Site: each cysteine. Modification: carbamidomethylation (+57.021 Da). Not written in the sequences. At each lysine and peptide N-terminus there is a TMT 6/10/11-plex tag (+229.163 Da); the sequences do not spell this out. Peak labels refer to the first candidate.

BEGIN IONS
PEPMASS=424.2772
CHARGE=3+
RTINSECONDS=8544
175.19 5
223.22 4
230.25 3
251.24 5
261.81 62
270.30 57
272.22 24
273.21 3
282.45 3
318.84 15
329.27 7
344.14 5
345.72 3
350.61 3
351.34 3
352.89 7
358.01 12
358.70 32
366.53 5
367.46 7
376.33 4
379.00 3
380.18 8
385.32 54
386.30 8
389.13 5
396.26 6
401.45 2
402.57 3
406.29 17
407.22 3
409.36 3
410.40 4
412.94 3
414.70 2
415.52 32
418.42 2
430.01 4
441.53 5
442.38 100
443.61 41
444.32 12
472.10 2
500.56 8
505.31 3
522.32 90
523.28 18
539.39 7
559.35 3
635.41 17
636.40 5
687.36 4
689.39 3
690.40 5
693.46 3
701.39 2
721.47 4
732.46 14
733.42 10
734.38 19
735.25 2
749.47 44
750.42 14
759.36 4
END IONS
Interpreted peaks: 175.19 (y1) | 272.22 (y2) | 385.32 (y3) | 522.32 (y4) | 261.81 (y4++) | 635.41 (y5) | 732.46 (y6) | 415.52 (y7++) | 329.27 (b1) | 442.38 (b2) | 539.39 (b3) | 270.30 (b3++) | 318.84 (b4++) | 749.47 (b5) | 500.56 (b7++) | 386.30 (y3 isotope) | 523.28 (y4 isotope) | 750.42 (b5 isotope)
First choice: VLPPLHLPR, probability 0.99
Modified residues: only the fixed ones
Chemical formula: C58[13C]4H104N15[15N]O12
Theoretical neutral mass: 1269.8124 Da
Matched intensity: 67%
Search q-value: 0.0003
Protein match: Vasorin (Vasn, Q9CZT5)
Protein positions: 163-171
Observed mass: 1269.810 Da
Residues the ladder does not order: none

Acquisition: The sample material stems from Mus musculus. The protein sample was treated with trypsin for digestion. The instrument in this experiment was Orbitrap Fusion Lumos; ions were fragmented by CID. The fragment scans are low resolution (about ±0.5 m/z).